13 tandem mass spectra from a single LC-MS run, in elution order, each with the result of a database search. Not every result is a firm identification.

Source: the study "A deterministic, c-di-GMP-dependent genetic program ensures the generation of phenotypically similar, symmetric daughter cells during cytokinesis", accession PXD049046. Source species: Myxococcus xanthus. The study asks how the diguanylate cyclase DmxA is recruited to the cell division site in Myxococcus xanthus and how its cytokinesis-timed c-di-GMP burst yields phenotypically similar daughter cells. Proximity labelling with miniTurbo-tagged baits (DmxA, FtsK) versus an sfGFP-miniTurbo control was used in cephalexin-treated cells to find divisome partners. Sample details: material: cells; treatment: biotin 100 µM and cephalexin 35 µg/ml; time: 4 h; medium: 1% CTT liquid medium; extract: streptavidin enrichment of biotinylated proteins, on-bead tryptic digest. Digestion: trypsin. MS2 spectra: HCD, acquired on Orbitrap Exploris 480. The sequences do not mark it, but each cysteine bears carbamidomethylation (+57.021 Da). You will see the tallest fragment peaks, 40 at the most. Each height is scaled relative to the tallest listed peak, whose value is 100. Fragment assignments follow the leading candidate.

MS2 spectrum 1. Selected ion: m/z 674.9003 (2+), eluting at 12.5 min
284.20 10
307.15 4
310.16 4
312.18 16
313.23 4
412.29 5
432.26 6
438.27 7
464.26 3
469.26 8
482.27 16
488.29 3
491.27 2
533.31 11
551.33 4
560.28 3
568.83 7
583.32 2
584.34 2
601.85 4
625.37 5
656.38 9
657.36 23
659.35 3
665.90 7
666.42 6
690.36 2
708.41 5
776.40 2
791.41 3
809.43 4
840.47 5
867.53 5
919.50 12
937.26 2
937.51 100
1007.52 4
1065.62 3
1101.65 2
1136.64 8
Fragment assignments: 482.27 = y4+ | 583.32 = y5+ | 840.47 = y8+ | 937.51 = y9+ | 469.26 = y9++ | 1065.62 = y10+ | 533.31 = y10++ | 1136.64 = y11+ | 568.83 = y11++ | 625.37 = y12++ | 284.20 = b3+ | 412.29 = b4+ | 867.53 = b9+ | 1101.65 = b11+ | 551.33 = b11++ | 601.85 = b12++ | 464.26 = y4-H2O+ | 919.50 = y9-H2O+ | 665.90 = prec-H2O++ | 313.23 = int LAK
Putative peptide: VLAKPGSITPHTK
Confidence: 0.99
Other possibilities: nothing close
Modifications: none | Formula: C61H105N17O17 | Mass error: -1.0 ppm | Bond coverage: 9 of 12 | Observed mass: 1347.786 Da | Order not fixed by the main ion series: G6-I8, P10-H11

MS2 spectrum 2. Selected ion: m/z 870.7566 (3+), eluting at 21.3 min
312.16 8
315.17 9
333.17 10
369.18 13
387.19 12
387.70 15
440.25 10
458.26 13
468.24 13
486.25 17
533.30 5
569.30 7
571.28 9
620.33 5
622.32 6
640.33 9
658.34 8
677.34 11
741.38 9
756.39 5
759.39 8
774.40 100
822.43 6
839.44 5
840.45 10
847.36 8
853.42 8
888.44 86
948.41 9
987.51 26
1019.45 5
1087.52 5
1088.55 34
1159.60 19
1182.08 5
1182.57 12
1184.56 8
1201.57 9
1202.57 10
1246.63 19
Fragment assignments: 333.17 = y3+ | 533.30 = y5+ | 620.33 = y6+ | 677.34 = y7+ | 774.40 = y8+ | 387.70 = y8++ | 888.44 = y9+ | 987.51 = y10+ | 1088.55 = y11+ | 1159.60 = y12+ | 1246.63 = y13+ | 387.19 = b4+ | 486.25 = b5+ | 658.34 = b7+ | 759.39 = b8+ | 1087.52 = b11+ | 1201.57 = b13+ | 315.17 = y3-H2O+ | 756.39 = y8-H2O+ | 312.16 = b3-H2O+ | 369.18 = b4-H2O+ | 468.24 = b5-H2O+ | 569.30 = b6-H2O+ | 640.33 = b7-H2O+ | 741.38 = b8-H2O+ | 840.45 = b9-H2O+ | 1184.56 = b13-NH3+ | 458.26 = a5+ | 1202.57 = b13+ M+1
Putative peptide: ESLGVTATVNN[Deamidated]GGYSATVNPGSTVEGK
Confidence: 0.80
Other possibilities: ESLGVTATVN[Deamidated]NGGYSATVNPGSTVEGK, probability 0.10
Observed mass: 2609.248 Da

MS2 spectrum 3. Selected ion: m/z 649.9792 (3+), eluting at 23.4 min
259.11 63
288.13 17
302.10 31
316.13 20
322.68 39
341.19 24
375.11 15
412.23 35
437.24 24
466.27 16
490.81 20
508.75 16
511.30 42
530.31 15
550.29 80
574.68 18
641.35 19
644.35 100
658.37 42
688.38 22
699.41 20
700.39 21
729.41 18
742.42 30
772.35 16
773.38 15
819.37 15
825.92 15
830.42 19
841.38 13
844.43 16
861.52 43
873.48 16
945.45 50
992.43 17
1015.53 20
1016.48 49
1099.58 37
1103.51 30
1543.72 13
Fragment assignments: 644.35 = y5+ | 322.68 = y5++ | 830.42 = y7+ | 945.45 = y8+ | 1016.48 = y9+ | 508.75 = y9++ | 819.37 = b9+ | 302.10 = int N[Deamidated]GE
Putative peptide: DAYGGIQGGLAN[Deamidated]GEPMQIR
Confidence: 0.90
Other possibilities: nothing close
Modifications: deamidation on N12 | Formula: C82H130N24O29S | Mass error: +0.1 ppm | Bond coverage: 5 of 18 | Observed mass: 1946.916 Da | Order not fixed by the main ion series: D1-G9, G13-E14, P15-R19

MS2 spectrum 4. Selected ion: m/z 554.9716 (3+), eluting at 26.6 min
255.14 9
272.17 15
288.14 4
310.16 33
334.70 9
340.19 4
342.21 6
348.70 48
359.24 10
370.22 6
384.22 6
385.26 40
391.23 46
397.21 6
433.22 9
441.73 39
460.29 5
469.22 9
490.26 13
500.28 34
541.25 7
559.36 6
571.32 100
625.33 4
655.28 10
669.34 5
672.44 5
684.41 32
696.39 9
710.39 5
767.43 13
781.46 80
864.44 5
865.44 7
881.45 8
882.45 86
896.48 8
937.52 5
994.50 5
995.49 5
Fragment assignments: 272.17 = y2+ | 385.26 = y3+ | 500.28 = y4+ | 571.32 = y5+ | 684.41 = y6+ | 781.46 = y7+ | 391.23 = y7++ | 896.48 = y8+ | 342.21 = b3+ | 696.39 = b4+ | 348.70 = b4++ | 767.43 = b5+ | 384.22 = b5++ | 882.45 = b6+ | 441.73 = b6++ | 490.26 = b7++ | 255.14 = y2-NH3+ | 340.19 = b4-NH3++ | 864.44 = b6-H2O+ | 433.22 = b6-NH3++ | 397.21 = int ADPL | 469.22 = int NK[Biotin] | 541.25 = int K[Biotin]AD | 655.28 = int NK[Biotin]AD
Putative peptide: KVNK[Biotin]ADPLADLPR
Confidence: 0.80
Other possibilities: K[Biotin]VNKADPLADLPR, probability 0.05
These differ only in where the modification sits.
Observed mass: 1661.893 Da

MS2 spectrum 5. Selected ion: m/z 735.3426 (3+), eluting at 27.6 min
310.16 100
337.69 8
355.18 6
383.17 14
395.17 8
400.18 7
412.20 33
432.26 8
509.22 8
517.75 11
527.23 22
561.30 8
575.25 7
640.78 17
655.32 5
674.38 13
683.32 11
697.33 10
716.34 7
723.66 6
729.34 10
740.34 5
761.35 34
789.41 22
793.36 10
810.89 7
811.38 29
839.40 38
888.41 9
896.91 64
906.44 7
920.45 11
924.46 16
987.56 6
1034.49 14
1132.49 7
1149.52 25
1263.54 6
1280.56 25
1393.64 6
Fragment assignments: 432.26 = y3+ | 561.30 = y4+ | 674.38 = y5+ | 337.69 = y5++ | 789.41 = y6+ | 920.45 = y7+ | 1034.49 = y8+ | 517.75 = y8++ | 1149.52 = y9+ | 1280.56 = y10+ | 640.78 = y10++ | 1393.64 = y11+ | 697.33 = y11++ | 761.35 = y13++ | 810.89 = y14++ | 839.40 = y15++ | 896.91 = y16++ | 716.34 = y17+++ | 412.20 = b2+ | 527.23 = b3+ | 683.32 = b5+ | 740.34 = b6+ | 811.38 = b7+ | 924.46 = b8+ | 1132.49 = y9-NH3+ | 1263.54 = y10-NH3+ | 888.41 = y16-NH3++ | 509.22 = b3-H2O+ | 793.36 = b7-H2O+ | 906.44 = b8-H2O+ | 655.32 = a5+ | 729.34 = prec-H2O+++
Putative peptide: GK[Biotin]DGVGAIMDNMDLEREK
Confidence: 0.85
Other possibilities: nothing close
Modifications: biotinylation on K2 | Formula: C90H150N26O32S3 | Mass error: -0.5 ppm | Bond coverage: 15 of 17 | Observed mass: 2203.006 Da | Order not fixed by the main ion series: R16-K18

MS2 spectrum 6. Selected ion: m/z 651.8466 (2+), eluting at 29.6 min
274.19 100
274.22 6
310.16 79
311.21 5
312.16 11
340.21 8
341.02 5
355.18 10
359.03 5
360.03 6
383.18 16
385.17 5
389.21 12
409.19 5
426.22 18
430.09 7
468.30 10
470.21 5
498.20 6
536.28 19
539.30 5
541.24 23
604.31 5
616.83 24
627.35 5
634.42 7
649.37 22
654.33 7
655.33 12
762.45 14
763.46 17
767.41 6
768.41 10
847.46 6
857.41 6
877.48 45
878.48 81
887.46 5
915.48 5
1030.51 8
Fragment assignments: 274.19 = y2+ | 389.21 = y3+ | 536.28 = y4+ | 649.37 = y5+ | 762.45 = y6+ | 877.48 = y7+ | 426.22 = b2+ | 541.24 = b3+ | 654.33 = b4+ | 767.41 = b5+ | 409.19 = b2-NH3+ | 470.21 = int K[Biotin]D
Putative peptide: AK[Biotin]DILFDVR
Confidence: 0.90
Other possibilities: nothing close
Modifications: biotinylation on K2 | Formula: C59H95N15O16S | Mass error: -1.2 ppm | Bond coverage: 6 of 8 | Observed mass: 1301.679 Da | Order not fixed by the main ion series: A1-K2, V8-R9

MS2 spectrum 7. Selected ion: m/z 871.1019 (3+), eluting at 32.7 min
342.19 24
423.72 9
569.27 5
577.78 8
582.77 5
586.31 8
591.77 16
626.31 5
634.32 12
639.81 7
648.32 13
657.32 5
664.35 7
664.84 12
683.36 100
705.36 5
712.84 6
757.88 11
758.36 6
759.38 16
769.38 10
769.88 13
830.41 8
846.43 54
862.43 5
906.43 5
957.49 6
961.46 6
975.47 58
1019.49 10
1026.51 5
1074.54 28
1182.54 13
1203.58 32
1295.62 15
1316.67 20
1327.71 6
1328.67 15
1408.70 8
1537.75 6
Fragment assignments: 586.31 = y3+ | 683.36 = y4+ | 342.19 = y4++ | 846.43 = y5+ | 423.72 = y5++ | 975.47 = y6+ | 1074.54 = y7+ | 1203.58 = y8+ | 1316.67 = y9+ | 657.32 = b6+ | 1019.49 = b9+ | 1182.54 = b10+ | 591.77 = b10++ | 1295.62 = b11+ | 648.32 = b11++ | 1408.70 = b12+ | 1537.75 = b13+ | 769.38 = b13++ | 582.77 = b10-H2O++ | 639.81 = b11-NH3++ | 769.88 = b13++ M+1
Putative peptide: IN[Deamidated]GKDQTFNYLLEVEYPGK[Biotin]R
Confidence: 0.40
Other possibilities: nothing close
Observed mass: 2610.284 Da

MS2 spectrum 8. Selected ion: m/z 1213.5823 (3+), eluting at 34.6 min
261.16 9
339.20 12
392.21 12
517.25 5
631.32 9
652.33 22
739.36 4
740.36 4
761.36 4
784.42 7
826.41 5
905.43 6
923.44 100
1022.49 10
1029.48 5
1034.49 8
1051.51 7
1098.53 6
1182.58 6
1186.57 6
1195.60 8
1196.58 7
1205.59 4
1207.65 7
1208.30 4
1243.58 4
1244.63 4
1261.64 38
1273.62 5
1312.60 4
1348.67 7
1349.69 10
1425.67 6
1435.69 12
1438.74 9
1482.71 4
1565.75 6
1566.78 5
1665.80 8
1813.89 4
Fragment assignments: 652.33 = y6+ | 739.36 = y7+ | 826.41 = y8+ | 923.44 = y9+ | 1051.51 = y10+ | 1261.64 = y12+ | 631.32 = y12++ | 1348.67 = y13+ | 1435.69 = y14+ | 1665.80 = y16+ | 1098.53 = y22++ | 261.16 = b2+ | 392.21 = b3+ | 1022.49 = b9+ | 905.43 = y9-H2O+ | 1034.49 = y10-NH3+ | 517.25 = y10-H2O++ | 1244.63 = y12-NH3+ | 1565.75 = y31-NH3++ | 339.20 = int PLQ
Putative peptide: FLMVSTDEVYGSLGPTGAFTESSPLQPSSPYSASK via the M+1 peak
Confidence: 0.90
Other possibilities: nothing close
Modifications: none | Formula: C162H245N37O56S | Bond coverage: 13 of 34 | Observed mass: 3637.725 Da (M+1 peak) | Order not fixed by the main ion series: F1-L2, V4-V9, Y10-L13, G14-F19, T20-E21, P24-L25, P30-K35

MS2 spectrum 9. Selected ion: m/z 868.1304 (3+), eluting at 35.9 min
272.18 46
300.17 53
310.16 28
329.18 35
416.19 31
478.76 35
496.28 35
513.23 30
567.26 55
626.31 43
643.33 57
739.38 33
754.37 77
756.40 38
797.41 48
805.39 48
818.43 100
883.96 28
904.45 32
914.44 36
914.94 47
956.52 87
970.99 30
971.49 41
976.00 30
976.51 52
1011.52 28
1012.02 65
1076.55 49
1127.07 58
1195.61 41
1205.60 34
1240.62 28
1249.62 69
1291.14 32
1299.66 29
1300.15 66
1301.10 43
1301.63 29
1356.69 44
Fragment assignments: 956.52 = y8+ | 478.76 = y8++ | 818.43 = y12++
Putative peptide: LVPANTELQPK[Biotin]DLPIDSLFHK via the M+1 peak
Confidence: 0.30
Other possibilities: LVPAN[Deamidated]TELQPK[Biotin]DLPIDSLFHK, probability 0.10
The 1 Da shift has two readings: isotope or deamidation.
Observed mass: 2601.369 Da (M+1 peak)

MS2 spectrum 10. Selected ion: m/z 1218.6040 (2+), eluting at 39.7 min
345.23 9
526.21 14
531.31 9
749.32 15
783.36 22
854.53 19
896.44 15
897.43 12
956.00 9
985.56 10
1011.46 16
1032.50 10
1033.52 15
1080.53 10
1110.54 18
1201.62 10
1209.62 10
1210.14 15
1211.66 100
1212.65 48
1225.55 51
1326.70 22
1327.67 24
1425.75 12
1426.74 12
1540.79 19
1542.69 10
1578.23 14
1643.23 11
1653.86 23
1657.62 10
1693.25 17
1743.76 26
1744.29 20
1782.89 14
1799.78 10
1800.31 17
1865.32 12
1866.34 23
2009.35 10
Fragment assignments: 345.23 = y3+ | 531.31 = y4+ | 854.53 = y7+ | 985.56 = y8+ | 1211.66 = y10+ | 1326.70 = y11+ | 1425.75 = y12+ | 1540.79 = y13+ | 1653.86 = y14+ | 1782.89 = y15+ | 956.00 = y16++ | 526.21 = b5+ | 783.36 = b7+ | 896.44 = b8+ | 1011.46 = b9+ | 1110.54 = b10+ | 1225.55 = b11+ | 1209.62 = prec-H2O++
Putative peptide: IN[Ammonia-loss]GEEKELDVDPEMPLLWAVR
Confidence: 0.70
Other possibilities: nothing close
Observed mass: 2435.193 Da

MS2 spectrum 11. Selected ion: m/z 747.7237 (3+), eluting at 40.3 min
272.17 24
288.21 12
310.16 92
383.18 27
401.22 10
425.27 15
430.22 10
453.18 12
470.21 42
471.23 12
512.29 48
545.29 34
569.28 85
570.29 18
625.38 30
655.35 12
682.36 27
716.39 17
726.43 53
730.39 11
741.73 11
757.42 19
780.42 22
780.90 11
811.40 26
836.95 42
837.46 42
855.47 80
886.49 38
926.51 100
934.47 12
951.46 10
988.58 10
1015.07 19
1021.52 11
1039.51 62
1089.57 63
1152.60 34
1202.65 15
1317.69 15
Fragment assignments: 288.21 = y2+ | 425.27 = y3+ | 512.29 = y4+ | 625.38 = y5+ | 726.43 = y6+ | 855.47 = y7+ | 926.51 = y8+ | 1089.57 = y9+ | 545.29 = y9++ | 1202.65 = y10+ | 1317.69 = y11+ | 780.42 = y13++ | 836.95 = y14++ | 886.49 = y15++ | 470.21 = b2+ | 569.28 = b3+ | 682.36 = b4+ | 811.40 = b5+ | 1039.51 = b7+ | 1152.60 = b8+ | 837.46 = y7-H2O+ | 453.18 = b2-NH3+ | 1021.52 = b7-H2O+ | 741.73 = prec-H2O+++
Putative peptide: DK[Biotin]VIELDLYAETLSHLR
Confidence: 0.75
Other possibilities: nothing close
Observed mass: 2240.149 Da

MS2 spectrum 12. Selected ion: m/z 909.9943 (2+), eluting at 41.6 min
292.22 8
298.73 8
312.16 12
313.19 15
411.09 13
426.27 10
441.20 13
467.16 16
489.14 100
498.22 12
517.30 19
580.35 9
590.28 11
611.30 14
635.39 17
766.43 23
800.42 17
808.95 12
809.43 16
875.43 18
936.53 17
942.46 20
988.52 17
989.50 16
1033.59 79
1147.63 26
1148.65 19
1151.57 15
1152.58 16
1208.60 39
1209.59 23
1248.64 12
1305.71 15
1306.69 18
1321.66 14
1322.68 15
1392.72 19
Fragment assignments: 590.28 = y5+ | 875.43 = y8+ | 988.52 = y9+ | 1151.57 = y10+ | 1208.60 = y11+ | 1321.66 = y12+ | 1392.72 = y13+ | 313.19 = b4+ | 426.27 = b5+ | 1152.58 = y10+ M+1
Putative peptide: AGIALALGYLGDITQDAR via the M+1 peak
Confidence: 0.50
Other possibilities: AGIALALGYLADVTQDAR via the M+1 peak, probability 0.35
More than one peptide fits the precursor and some of the fragments.
Observed mass: 1817.974 Da (M+1 peak)

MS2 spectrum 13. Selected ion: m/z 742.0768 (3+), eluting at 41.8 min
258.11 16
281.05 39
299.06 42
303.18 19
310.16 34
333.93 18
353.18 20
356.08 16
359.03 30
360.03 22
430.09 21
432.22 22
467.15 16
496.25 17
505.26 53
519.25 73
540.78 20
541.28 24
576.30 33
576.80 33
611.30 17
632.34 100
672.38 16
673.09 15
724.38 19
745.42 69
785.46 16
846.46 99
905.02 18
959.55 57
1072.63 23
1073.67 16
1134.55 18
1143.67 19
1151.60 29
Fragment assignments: 303.18 = y2+ | 432.22 = y3+ | 519.25 = y4+ | 632.34 = y5+ | 745.42 = y6+ | 846.46 = y7+ | 959.55 = y8+ | 1072.63 = y9+ | 1143.67 = y10+ | 258.11 = b2+ | 505.26 = b7++ | 540.78 = b8++ | 1151.60 = b9+ | 576.30 = b9++ | 353.18 = b3-H2O+ | 496.25 = b7-H2O++ | 1134.55 = b9-NH3+ | 541.28 = b8++ M+1 | 576.80 = b9++ M+1
Putative peptide: EQLVANK[Biotin]AALLTLLSEQR via the M+1 peak
Confidence: 0.90
Other possibilities: nothing close
Modifications: biotinylation on K7 | Formula: C97H167N27O30S | Bond coverage: 11 of 17 | Observed mass: 2223.209 Da (M+1 peak) | Order not fixed by the main ion series: E1-Q2, L3-K7, Q17-R18